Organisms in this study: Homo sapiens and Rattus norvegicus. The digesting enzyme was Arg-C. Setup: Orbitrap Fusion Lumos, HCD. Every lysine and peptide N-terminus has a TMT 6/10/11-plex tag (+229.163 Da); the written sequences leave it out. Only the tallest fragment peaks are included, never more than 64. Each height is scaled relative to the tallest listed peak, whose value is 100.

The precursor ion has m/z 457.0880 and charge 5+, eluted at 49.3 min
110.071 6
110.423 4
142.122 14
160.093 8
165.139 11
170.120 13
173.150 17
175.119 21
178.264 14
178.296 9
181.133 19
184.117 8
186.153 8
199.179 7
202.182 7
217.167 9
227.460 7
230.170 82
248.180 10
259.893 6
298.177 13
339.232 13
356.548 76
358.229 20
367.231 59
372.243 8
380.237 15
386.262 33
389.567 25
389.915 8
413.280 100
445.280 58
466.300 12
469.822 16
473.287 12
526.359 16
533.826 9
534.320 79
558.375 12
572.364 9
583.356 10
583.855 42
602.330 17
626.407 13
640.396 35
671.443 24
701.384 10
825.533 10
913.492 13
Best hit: HVEKDVLIPKIM[+15.9949]R (0.99)
PTMs: oxidation on M12
Molecular formula: C95[13C]12H184N23[15N]3O25S
Monoisotopic mass: 2280.3960 Da
Cleavages seen: 8 of 12
Observed mass: 2280.404 Da
Order not fixed by the main ion series: K4-D5, P9-M12
Labelled peaks:
110.071: immonium H
175.119: y_1
184.117: b_1^2
230.170: cleaved tag
298.177: b_3^2
339.232: a_1
356.548: b_5^3
367.231: b_1
389.567: b_6^3
413.280: y_5-CH4SO^2
445.280: y_5^2
466.300: b_2
534.320: b_5^2
572.364: internal KDV
583.855: b_6^2
640.396: b_7^2